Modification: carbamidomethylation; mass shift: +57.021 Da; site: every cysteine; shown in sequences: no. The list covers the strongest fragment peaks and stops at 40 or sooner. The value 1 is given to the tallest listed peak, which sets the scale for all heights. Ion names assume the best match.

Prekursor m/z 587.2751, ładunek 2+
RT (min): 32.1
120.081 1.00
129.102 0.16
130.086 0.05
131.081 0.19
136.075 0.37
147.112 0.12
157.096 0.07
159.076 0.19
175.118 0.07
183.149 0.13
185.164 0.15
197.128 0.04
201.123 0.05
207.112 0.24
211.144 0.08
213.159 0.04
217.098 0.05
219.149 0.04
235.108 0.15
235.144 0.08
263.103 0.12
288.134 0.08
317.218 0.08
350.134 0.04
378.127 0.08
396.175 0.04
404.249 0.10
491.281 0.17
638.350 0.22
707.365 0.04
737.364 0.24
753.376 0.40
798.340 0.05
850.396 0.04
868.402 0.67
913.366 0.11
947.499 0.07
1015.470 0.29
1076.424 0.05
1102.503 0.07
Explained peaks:
y1: 147.112
y3: 317.218
y4: 404.249
y5: 491.281
y6: 638.350
y7: 753.376
y8: 868.402
y9: 1015.470
y10: 1102.503
b2: 159.076
y1-H2O: 129.102
y1-NH3: 130.086
y8-H2O: 850.396
b3-H2O: 288.134
a2: 131.081
int. SF-CO: 207.112
int. SF-H2O: 217.098
int. SF: 235.108
int. FD: 263.103
int. SFD: 350.134
int. FDD: 378.127
F immonium: 120.081
Best candidate: ASFDDFSSGLK
Posterior probability: 0.99
PTMs: none
Formula: C52H76N12O19
Monoisotopic mass: 1172.5350 Da
Intensity explained: 72%
Neutral mass: 1172.536 Da
Residues the ladder does not order: G9-L10

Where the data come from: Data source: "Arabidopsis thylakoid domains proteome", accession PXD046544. The sample originates from Arabidopsis thaliana. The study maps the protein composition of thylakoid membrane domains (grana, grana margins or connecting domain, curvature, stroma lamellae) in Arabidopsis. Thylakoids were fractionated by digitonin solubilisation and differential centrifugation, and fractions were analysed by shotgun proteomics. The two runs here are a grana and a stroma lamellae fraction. Conditions of this sample: strain: Col-0; genotype: wild type; material: thylakoid stroma lamellae fraction. Protease used: trypsin. The instrument was Q Exactive, and the fragmentation method was HCD.